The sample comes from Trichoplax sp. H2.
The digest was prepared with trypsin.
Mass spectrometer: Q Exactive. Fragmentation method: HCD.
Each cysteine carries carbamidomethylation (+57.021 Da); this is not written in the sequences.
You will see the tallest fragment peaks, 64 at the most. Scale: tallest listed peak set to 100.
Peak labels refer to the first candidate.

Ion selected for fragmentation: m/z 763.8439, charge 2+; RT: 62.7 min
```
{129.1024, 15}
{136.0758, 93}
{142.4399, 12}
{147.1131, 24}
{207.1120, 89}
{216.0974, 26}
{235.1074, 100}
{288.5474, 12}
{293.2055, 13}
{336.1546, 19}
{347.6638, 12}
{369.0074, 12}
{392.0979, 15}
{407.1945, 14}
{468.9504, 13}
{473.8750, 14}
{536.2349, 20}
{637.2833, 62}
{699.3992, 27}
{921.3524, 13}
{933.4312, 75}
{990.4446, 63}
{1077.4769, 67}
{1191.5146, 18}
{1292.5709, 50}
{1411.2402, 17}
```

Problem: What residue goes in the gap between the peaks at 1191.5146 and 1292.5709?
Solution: Measured gap 101.0563 versus residue mass 101.0477: a match to threonine (T).

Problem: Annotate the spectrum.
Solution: y1 147.11, y3 407.19, y4 536.23, y5 637.28, y8 933.43, y9 990.44, y10 1077.48, y11 1191.51, y12 1292.57, b2 235.11, b3 336.15, y1-H2O 129.10, a2 207.11, internal TN 216.10, Imm-Y 136.08

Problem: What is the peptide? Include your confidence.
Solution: YATNSGPAQTEMEK
Confidence in the match: very high, 99%

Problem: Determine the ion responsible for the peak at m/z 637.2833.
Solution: That peak, m/z 637.2833, is y5: the last 5 residues (TEMEK), charge 1+.

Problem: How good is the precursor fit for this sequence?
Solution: The deviation from the calculated m/z of 763.8432 is +0.9 ppm.